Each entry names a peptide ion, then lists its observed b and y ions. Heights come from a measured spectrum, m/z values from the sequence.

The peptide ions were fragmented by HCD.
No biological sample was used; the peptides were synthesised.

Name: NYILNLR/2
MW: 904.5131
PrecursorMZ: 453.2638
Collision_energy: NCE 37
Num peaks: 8
175.119 28 y1
278.114 10 b2
288.203 10 y2
391.198 5 b3
402.246 25 y3
515.330 100 y4
628.414 88 y5
791.477 6 y6

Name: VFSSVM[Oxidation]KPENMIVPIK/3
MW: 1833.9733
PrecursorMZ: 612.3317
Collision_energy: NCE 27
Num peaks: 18
147.113 5 y1
247.144 24 b2
260.197 1 y2
334.176 4 b3
357.250 29 y3
456.318 4 y4
520.794 2 y9++
569.402 2 y5
584.842 3 y10++
658.359 11 y11++
700.443 1 y6
707.893 8 y12++
751.409 18 y13++
794.925 100 y14++
814.486 2 y7
868.460 20 y15++
1040.581 15 y9
1379.670 2 b12

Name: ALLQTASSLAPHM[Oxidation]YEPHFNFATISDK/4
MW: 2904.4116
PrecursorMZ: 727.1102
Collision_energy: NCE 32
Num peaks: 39
147.113 14 y1
185.128 100 b2
262.140 10 y2
298.213 23 b3
349.172 30 y3
426.271 3 b4
462.256 10 y4
521.764 1 y9++
527.319 4 b5
563.304 10 y5
590.293 10 y10++
618.282 10 y15+++
634.341 10 y6
638.820 59 y11++
650.633 25 y16+++
703.341 2 y12++
712.007 3 y18+++
741.018 9 y19+++
770.028 13 y20+++
781.409 11 y7
784.873 3 y13++
793.707 9 y21+++
815.395 3 b22+++
827.390 19 y22+++
858.390 23 y14++
895.452 24 y8
926.920 17 y15++
975.446 70 y16++
1010.965 20 y17++
1042.520 22 y9
1067.507 4 y18++
1111.023 7 y19++
1154.539 9 y20++
1179.579 4 y10
1190.057 5 y21++
1240.581 7 y22++
1276.632 20 y11
1405.675 1 y12
1568.738 5 y13

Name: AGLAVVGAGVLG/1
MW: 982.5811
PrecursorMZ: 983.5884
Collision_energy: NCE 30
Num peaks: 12
242.150 54 b3
313.187 66 b4
412.255 100 b5
416.250 7 y5
473.272 9 y6
511.324 45 b6
568.345 37 b7
572.340 22 y7
639.382 40 b8
696.404 87 b9
795.472 33 b10
908.556 10 b11

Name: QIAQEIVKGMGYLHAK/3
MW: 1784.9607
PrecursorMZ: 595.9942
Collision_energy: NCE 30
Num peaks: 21
147.113 23 y1
218.150 15 y2
242.150 15 b2
313.187 13 b3
355.209 14 y3
438.723 4 y8++
468.293 4 y4
502.771 39 y9++
608.847 22 y11++
631.356 4 y5
673.368 59 y12++
683.372 3 b6
688.378 32 y6
737.398 20 y13++
772.916 100 y14++
819.418 11 y7
820.435 9 b15++
829.458 9 y15++
876.440 62 y8
1004.535 21 y9
1103.603 10 y10

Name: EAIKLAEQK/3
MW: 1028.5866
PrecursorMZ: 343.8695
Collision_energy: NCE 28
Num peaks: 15
147.113 43 y1
201.087 11 b2
238.129 4 y4++
275.171 51 y2
294.671 4 y5++
314.171 3 b3
358.719 68 y6++
404.214 33 y3
415.261 28 y7++
442.266 5 b4
450.779 7 y8++
475.251 100 y4
588.335 99 y5
626.387 3 b6
716.430 30 y6

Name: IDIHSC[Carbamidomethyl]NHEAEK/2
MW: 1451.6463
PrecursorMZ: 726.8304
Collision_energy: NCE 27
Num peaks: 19
147.113 2 y1
276.155 2 y2
347.193 4 y3
476.235 1 y4
479.261 3 b4
553.738 1 b9++
556.233 14 y9++
566.293 1 b5
589.256 2 b10++
612.775 26 y10++
653.778 7 b11++
670.288 6 y11++
727.337 100 y6
887.368 2 y7
974.400 11 y8
1106.468 3 b9
1111.458 3 y9
1177.505 1 b10
1306.548 1 b11

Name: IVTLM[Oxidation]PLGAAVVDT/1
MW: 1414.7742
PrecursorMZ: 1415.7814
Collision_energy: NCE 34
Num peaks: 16
213.160 40 b2
235.092 3 y2
314.207 100 b3
334.161 6 y3
427.292 54 b4
504.266 3 y5
574.327 71 b5
632.325 2 y7
671.380 16 b6
745.409 2 y8
784.464 9 b7
841.485 9 b8
842.462 43 y9
912.522 14 b9
983.559 13 b10
1082.628 2 b11

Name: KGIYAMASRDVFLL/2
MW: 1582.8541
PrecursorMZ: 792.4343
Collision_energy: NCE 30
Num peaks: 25
132.102 4 y1
186.124 13 b2
245.186 16 y2
299.208 29 b3
462.271 21 b4
489.763 2 b9++
533.308 22 b5
547.277 24 b10++
596.811 43 b11++
664.349 11 b6
670.345 83 b12++
726.887 100 b13++
735.386 7 b7
762.451 3 y6
849.483 14 y7
920.520 24 y8
978.519 2 b9
1051.560 37 y9
1093.546 5 b10
1122.598 35 y10
1192.614 14 b11
1285.661 31 y11
1339.683 8 b12
1398.745 3 y12
1455.766 8 y13

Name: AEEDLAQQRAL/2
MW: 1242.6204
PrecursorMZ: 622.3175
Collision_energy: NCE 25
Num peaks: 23
132.102 2 y1
201.087 52 b2
203.139 6 y2
330.130 14 b3
359.240 21 y3
400.243 2 y7++
445.157 28 b4
487.299 40 y4
521.252 20 b9++
522.278 16 y9++
556.770 14 b10++
558.241 24 b5
586.799 3 y10++
615.357 63 y5
629.278 16 b6
686.394 100 y6
757.336 8 b7
799.478 28 y7
885.395 4 b8
914.505 38 y8
1041.496 8 b9
1043.548 44 y9
1112.533 2 b10

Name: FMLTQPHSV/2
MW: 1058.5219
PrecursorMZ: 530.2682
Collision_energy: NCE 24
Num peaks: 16
118.086 24 y1
205.118 2 y2
279.116 57 b2
342.177 4 y3
391.214 8 y7++
392.200 10 b3
439.230 41 y4
456.734 3 y8++
471.729 1 b8++
493.248 5 b4
567.289 12 y5
621.307 5 b5
668.336 43 y6
781.420 100 y7
855.418 1 b7
912.461 11 y8

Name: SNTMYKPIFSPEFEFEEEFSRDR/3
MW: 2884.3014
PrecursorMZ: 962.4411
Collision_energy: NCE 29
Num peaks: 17
175.119 14 y1
202.082 9 b2
303.130 26 b3
434.170 10 b4
597.234 7 b5
607.775 3 y9++
745.831 2 y11++
822.381 2 b7
858.879 3 y13++
902.395 7 y14++
935.466 5 b8
975.929 7 y15++
1032.471 3 y16++
1080.997 100 y17++
1145.045 16 y18++
1226.576 10 y19++
1292.097 3 y20++

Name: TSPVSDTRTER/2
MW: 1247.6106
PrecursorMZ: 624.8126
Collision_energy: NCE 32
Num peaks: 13
175.119 48 y1
189.087 7 b2
331.683 54 y5++
405.209 5 y3
530.773 100 y9++
574.289 18 y10++
587.267 6 b6
662.358 20 y5
777.385 4 y6
864.417 7 y7
963.485 3 y8
1060.538 6 y9
1074.506 35 b10